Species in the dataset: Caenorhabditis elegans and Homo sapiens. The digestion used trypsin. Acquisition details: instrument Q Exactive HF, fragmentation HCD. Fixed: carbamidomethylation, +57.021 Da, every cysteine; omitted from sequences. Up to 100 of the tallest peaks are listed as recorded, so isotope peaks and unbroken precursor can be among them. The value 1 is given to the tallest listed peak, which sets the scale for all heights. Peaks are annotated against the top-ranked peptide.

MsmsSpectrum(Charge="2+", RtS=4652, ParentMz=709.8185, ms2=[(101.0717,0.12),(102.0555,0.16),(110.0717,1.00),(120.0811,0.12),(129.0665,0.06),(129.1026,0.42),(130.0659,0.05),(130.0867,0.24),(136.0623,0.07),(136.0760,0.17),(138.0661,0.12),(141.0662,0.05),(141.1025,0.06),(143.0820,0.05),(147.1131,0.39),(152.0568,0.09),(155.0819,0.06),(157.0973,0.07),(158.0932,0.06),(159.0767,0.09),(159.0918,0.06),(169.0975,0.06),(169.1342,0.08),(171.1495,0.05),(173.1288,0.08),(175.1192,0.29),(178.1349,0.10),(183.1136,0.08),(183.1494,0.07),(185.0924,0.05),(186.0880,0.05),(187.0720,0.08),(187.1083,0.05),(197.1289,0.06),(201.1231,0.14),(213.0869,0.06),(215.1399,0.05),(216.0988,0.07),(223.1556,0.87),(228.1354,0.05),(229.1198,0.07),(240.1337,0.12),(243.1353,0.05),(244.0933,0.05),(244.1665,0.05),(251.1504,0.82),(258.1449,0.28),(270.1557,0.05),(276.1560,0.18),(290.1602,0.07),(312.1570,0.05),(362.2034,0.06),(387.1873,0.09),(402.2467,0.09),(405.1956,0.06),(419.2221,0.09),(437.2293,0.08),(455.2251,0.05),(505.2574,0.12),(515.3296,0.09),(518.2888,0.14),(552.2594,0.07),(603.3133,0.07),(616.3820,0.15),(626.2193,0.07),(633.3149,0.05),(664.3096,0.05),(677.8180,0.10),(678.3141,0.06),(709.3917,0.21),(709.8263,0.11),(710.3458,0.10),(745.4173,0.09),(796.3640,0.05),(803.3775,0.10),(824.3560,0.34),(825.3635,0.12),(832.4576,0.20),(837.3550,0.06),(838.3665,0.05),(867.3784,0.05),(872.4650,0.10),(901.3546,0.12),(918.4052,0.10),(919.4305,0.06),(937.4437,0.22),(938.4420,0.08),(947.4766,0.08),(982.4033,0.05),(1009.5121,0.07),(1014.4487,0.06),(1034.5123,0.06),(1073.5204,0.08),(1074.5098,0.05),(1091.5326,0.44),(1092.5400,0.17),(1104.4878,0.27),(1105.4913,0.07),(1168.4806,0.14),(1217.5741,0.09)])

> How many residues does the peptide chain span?
11 residues in total.

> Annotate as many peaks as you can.
* 102.0555 = imm(E)
* 110.0717 = imm(H)
* 129.1026 = y1-H2O
* 130.0867 = y1-NH3
* 147.1131 = y1
* 159.0918 = imm(W)
* 223.1556 = a2
* 251.1504 = b2
* 258.1449 = y2-H2O
* 276.1560 = y2
* 387.1873 = y3-H2O
* 405.1956 = y3
* 419.2221 = b3-H2O
* 437.2293 = b3
* 518.2888 = y4
* 552.2594 = b4
* 633.3149 = y5
* 677.8180 = p-CH4SO++
* 678.3141 = p-CH4SO++ isotope
* 803.3775 = y7-CH4SO
* 837.3550 = b7-CH4SO
* 867.3784 = y7
* 901.3546 = b7
* 918.4052 = y8-CH4SO
* 982.4033 = y8
* 1014.4487 = b8
* 1104.4878 = y9-CH4SO
* 1105.4913 = y9-CH4SO isotope
* 1168.4806 = y9
* 1217.5741 = y10-CH4SO

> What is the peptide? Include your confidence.
HLWDM[+15.9949]SDLEEK
ID confidence: very strong, 99%

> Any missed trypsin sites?
No.

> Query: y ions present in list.
y1, y2, y3, y4, y5, y7, y8 and y9.

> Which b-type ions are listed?
b2, b3, b4, b7 and b8.